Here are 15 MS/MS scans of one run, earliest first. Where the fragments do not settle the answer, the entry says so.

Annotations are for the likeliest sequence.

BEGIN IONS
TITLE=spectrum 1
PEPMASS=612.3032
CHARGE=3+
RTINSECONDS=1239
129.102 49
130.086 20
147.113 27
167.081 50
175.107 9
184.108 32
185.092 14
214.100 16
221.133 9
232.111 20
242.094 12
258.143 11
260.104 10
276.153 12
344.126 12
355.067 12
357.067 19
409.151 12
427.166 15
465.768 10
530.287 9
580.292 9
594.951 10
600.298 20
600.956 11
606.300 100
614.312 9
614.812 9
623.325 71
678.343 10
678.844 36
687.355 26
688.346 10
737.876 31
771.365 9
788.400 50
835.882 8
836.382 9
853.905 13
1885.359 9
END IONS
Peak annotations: 129.102 y1-H2O, 130.086 y1-NH3, 147.113 y1, 232.111 a2, 242.094 b2-H2O, 258.143 y2-H2O, 260.104 b2, 276.153 y2, 344.126 b3-NH3, 465.768 y7^2, 530.287 y8^2, 606.300 prec-H2O^3, 614.312 y10-H2O^2, 614.812 y10-NH3^2, 623.325 y10^2, 678.343 y11-H2O^2, 678.844 y11-NH3^2, 687.355 y11^2, 737.876 y12^2, 771.365 b13-H2O^2, 788.400 y13^2, 835.882 b14-H2O^2, 836.382 b14-NH3^2
Putative peptide: QMTTQGEELREQKEK (high, 99%)

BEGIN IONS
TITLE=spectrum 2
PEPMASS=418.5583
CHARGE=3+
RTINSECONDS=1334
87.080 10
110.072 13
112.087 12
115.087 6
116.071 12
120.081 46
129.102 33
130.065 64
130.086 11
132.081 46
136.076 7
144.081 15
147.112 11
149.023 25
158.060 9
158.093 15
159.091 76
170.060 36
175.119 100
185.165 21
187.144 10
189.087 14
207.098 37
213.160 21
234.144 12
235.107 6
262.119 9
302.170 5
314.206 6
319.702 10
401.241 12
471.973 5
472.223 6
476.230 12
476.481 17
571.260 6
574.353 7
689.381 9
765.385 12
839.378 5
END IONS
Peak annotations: 112.087 R-NH3 immonium, 120.081 F immonium, 129.102 y1-H2O, 130.086 y1-NH3, 136.076 Y immonium, 147.112 y1, 234.144 y2, 765.385 y6
Putative peptide: KGGFVPYRDSK (fairly high, 90%)

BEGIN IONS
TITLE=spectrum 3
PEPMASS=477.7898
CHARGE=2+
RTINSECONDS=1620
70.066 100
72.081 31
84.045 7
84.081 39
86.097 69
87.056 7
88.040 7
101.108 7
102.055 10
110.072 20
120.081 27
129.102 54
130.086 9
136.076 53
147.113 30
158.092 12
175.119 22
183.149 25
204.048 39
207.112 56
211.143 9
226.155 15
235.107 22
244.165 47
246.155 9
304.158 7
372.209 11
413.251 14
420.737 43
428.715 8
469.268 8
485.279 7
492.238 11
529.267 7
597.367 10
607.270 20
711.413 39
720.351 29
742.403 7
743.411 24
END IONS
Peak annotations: 70.066 P immonium, 72.081 V immonium, 84.081 K-NH3 immonium, 86.097 L/I immonium, 87.056 N immonium, 88.040 D immonium, 101.108 K immonium, 129.102 y1-H2O, 130.086 y1-NH3, 147.113 y1, 226.155 y2-H2O, 244.165 y2, 469.268 prec-NH3^2, 597.367 b5, 711.413 b6
Putative peptide: VRDLLNPK (fairly high, 90%)

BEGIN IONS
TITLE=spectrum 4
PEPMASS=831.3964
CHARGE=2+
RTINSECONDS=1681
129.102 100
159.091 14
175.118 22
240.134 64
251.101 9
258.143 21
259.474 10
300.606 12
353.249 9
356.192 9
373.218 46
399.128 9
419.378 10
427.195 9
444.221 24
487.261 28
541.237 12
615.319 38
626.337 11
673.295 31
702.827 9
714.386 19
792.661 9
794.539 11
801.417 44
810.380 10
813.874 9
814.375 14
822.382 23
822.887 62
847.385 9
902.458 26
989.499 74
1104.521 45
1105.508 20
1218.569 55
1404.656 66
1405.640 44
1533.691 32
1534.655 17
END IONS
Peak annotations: 159.091 W immonium, 175.118 y1, 240.134 b2-H2O, 258.143 b2, 356.192 y3-NH3, 373.218 y3, 427.195 b3-NH3, 444.221 b3, 487.261 y4, 541.237 b4-NH3, 615.319 y5, 673.295 b5, 702.827 y12^2, 714.386 y6, 801.417 y7, 822.382 prec-H2O^2, 822.887 prec-NH3^2, 902.458 y8, 989.499 y9, 1104.521 y10, 1218.569 y11, 1404.656 y12, 1533.691 y13
Putative peptide: KEWNDSTSVQNPTR (high, 99%)

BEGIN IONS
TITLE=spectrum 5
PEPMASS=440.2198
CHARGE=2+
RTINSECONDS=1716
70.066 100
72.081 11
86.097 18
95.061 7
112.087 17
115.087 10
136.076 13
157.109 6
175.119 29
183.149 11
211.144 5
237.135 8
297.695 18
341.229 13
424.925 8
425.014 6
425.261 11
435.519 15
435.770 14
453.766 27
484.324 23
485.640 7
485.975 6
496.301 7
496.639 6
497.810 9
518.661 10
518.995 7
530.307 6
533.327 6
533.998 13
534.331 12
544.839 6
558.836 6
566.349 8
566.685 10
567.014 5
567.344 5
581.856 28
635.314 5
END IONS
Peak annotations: 86.097 L/I immonium, 112.087 R-NH3 immonium, 136.076 Y immonium, 157.109 y1-H2O, 175.119 y1, 530.307 y5
Putative peptide: ADYGQLGR (fairly high, 90%)

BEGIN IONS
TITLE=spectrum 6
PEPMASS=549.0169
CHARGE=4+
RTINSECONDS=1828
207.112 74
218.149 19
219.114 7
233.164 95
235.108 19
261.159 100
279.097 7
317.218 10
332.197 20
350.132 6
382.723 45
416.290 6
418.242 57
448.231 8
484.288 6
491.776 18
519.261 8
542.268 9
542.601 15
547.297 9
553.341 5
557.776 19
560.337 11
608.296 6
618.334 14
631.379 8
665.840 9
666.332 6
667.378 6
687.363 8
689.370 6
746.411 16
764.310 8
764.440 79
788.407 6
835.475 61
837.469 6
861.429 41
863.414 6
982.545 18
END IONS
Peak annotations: 665.840 y11^2, 687.363 y6, 764.310 b6, 788.407 y7
Putative peptide: KEFDEDVYNHKTPESNIK (low, 60%); alternatively anything else (low, 40%)
Likely co-fragmented peptide: IFAPNHVVAK, charge 2, m/z 548.32; its peaks: 218.149 y2, 261.159 b2, 317.218 y3, 332.197 b3, 416.290 y4, 764.440 y7, 835.475 y8, 982.545 y9

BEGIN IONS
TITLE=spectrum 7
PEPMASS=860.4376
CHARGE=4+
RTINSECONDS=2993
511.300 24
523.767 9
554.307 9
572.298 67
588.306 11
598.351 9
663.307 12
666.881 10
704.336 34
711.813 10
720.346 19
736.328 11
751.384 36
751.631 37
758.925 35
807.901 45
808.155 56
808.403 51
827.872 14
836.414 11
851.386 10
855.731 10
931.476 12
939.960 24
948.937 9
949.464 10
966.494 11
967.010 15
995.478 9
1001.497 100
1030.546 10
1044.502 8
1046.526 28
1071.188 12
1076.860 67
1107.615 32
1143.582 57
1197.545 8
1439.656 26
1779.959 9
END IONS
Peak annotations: 511.300 y5, 554.307 y11^2, 666.881 y13^2, 758.925 y15^2, 807.901 y31^4, 808.155 y31^4 iso1, 808.403 y31^4 iso2, 966.494 y19^2, 1001.497 y29^3, 1030.546 y20^2, 1044.502 y30^3, 1076.860 y31^3, 1107.615 y11
Putative peptide: PLPEPSEQEGESVKASQEPSPKPGTEVIPAAPR (fairly high, 90%)

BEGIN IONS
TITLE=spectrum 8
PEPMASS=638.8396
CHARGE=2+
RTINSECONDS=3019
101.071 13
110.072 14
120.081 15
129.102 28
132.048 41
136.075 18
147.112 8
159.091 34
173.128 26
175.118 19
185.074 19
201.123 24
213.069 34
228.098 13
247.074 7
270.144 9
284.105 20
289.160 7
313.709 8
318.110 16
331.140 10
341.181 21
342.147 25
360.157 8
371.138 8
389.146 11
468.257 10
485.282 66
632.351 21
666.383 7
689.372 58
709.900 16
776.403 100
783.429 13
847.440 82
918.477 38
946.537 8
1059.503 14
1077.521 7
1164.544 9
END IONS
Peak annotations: 129.102 y1-H2O, 147.112 y1, 159.091 W immonium, 331.140 b3, 946.537 y8
Putative peptide: SGWALNMKELK (low, 60%); alternatively anything else (low, 40%)

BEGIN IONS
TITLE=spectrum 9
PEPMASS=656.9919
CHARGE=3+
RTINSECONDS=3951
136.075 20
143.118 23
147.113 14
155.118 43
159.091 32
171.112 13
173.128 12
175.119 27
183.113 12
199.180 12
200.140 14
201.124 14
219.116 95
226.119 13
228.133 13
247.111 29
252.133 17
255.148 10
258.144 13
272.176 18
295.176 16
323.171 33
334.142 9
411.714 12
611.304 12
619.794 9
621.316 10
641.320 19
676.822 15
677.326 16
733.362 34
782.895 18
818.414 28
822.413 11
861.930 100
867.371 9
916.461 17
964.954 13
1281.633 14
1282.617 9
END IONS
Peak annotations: 143.118 internal-AV-CO, 171.112 internal-AV, 175.119 y1, 183.113 b2-CH4SO, 200.140 internal-LN-CO, 219.116 a2, 228.133 internal-LN, 247.111 b2, 258.144 internal-VSA, 334.142 b3, 411.714 y6^2, 619.794 y10^2, 676.822 y11^2, 677.326 y11^2 iso1, 733.362 y12^2, 782.895 y13^2, 818.414 y14^2, 822.413 y6, 861.930 y15^2
Putative peptide: M[+15.9949]VSAVLNGMLDQSFRER (high, 99%)

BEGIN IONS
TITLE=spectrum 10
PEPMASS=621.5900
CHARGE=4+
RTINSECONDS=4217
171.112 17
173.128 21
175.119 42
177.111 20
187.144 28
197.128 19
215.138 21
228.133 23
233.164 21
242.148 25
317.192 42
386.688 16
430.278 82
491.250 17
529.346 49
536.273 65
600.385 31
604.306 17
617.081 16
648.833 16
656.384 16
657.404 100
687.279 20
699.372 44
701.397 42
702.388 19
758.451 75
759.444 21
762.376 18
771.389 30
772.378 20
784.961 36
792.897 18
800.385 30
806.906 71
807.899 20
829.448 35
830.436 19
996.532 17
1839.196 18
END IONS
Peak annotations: 171.112 internal-AV, 175.119 y1, 187.144 internal-IT-CO, 197.128 internal-IT-H2O, 215.138 internal-IT, 228.133 internal-GAV, 242.148 internal-GAL, 317.192 y3, 430.278 y4, 529.346 y5, 600.385 y6, 617.081 prec-H2O^4, 648.833 b11^2, 657.404 y7, 699.372 b6, 758.451 y8, 762.376 b14-H2O^2, 771.389 b14^2, 806.906 b15^2
Putative peptide: LRGKEDPWNSITSGALTGAVLAAR (fairly high, 90%)

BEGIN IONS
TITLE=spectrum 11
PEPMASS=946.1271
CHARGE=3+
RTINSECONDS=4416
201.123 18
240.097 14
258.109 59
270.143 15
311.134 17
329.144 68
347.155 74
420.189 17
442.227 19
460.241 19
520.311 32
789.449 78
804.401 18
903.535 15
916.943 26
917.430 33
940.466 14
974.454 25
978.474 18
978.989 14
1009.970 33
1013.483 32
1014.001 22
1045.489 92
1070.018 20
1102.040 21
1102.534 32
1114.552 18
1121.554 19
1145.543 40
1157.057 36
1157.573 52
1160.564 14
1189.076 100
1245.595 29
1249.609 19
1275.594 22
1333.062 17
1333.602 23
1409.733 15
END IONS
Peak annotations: 201.123 internal-IS, 258.109 b3-H2O, 329.144 b4-H2O, 347.155 b4, 442.227 b5-H2O, 460.241 b5, 916.943 y15^2, 940.466 prec-NH3^3, 974.454 y16^2, 1009.970 y17^2, 1045.489 y18^2, 1102.040 y19^2, 1102.534 y19^2 iso1, 1145.543 y20^2, 1189.076 y21^2, 1245.595 y22^2, 1249.609 y10
Putative peptide: SSTAISSIAADGEFLHELEEKM[+15.9949]EVAR (fairly high, 90%)

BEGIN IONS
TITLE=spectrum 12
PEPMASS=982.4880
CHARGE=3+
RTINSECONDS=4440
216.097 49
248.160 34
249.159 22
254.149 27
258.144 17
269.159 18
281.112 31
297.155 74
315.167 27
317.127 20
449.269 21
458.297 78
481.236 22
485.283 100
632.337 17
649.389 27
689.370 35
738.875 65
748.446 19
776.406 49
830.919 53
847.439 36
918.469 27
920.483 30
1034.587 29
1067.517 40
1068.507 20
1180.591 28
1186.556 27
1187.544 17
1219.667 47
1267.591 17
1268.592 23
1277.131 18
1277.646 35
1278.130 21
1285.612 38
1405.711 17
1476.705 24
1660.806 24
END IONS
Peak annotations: 248.160 y2, 297.155 internal-PAQ, 317.127 b3, 458.297 y4, 481.236 internal-PSPAQ, 738.875 y13^2, 830.919 y15^2, 920.483 y8, 1067.517 y9, 1180.591 y10, 1186.556 b12, 1268.592 b13-NH3, 1285.612 b13
Putative peptide: MGQLGLGNQTDAVPSPAQIM[+15.9949]YNGQPITK (fairly high, 90%)

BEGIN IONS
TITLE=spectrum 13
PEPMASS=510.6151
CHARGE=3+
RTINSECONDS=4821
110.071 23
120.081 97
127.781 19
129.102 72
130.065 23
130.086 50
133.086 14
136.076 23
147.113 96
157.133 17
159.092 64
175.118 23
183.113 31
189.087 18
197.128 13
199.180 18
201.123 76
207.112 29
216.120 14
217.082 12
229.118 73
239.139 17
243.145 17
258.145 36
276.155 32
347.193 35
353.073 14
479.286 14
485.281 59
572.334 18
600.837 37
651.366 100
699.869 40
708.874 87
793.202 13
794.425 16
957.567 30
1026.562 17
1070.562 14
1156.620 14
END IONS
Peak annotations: 129.102 y1-H2O, 130.086 y1-NH3, 147.113 y1, 159.092 W immonium, 189.087 internal-DT-CO, 201.123 a2, 217.082 internal-DT, 229.118 b2, 258.145 y2-H2O, 276.155 y2, 347.193 y3, 479.286 y8^2, 572.334 y9^2, 600.837 y10^2, 651.366 y11^2, 699.869 y12-H2O^2, 708.874 y12^2, 957.567 y8, 1070.562 b9
Putative peptide: IDTGWLDRLIAEK (high, 99%)

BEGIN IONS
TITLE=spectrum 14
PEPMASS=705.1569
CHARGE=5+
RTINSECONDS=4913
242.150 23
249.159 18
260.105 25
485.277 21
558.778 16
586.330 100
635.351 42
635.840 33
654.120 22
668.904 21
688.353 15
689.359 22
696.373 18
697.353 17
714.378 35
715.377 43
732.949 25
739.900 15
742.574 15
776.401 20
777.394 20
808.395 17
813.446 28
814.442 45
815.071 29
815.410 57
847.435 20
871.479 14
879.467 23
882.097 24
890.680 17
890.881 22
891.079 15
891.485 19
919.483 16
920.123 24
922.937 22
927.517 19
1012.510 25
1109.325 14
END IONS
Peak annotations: 635.351 y10^2, 815.071 y20^3, 815.410 y20^3 iso1, 920.123 y23^3, 922.937 y15^2
Putative peptide: LNLM[+15.9949]YIDSIDLEKITETEDPVKFHEAWQK (low, 60%); alternatively anything else (low, 40%)

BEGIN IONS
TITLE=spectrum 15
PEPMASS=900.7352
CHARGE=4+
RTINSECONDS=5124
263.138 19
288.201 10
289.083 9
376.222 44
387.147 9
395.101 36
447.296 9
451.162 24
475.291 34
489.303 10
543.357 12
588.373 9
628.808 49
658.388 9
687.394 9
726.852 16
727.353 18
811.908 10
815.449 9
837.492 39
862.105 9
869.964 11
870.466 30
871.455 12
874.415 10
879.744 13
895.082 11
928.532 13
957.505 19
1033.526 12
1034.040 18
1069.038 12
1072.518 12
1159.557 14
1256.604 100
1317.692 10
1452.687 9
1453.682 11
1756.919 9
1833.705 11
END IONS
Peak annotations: 263.138 internal-YV, 288.201 y2, 376.222 b3, 447.296 a4, 475.291 b4, 489.303 internal-IYVL, 543.357 y5, 588.373 b5, 628.808 y12^2, 658.388 y6, 870.466 y8, 871.455 y17^2, 957.505 y9, 1034.040 y21-H2O^2, 1072.518 y10, 1159.557 y11, 1256.604 y12
Putative peptide: VIYVLPMLTIKEDKGTGVVTSVPSDSPDDIAALR (fairly high, 90%)

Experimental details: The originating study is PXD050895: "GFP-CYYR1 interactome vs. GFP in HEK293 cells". The sample under study is from Homo sapiens. Sample details: strain: HEK293; material: cell lysate; extract: GFP-Trap affinity pull-down. Proteolysis was carried out with trypsin. Spectra were recorded on Q Exactive HF-X using HCD fragmentation.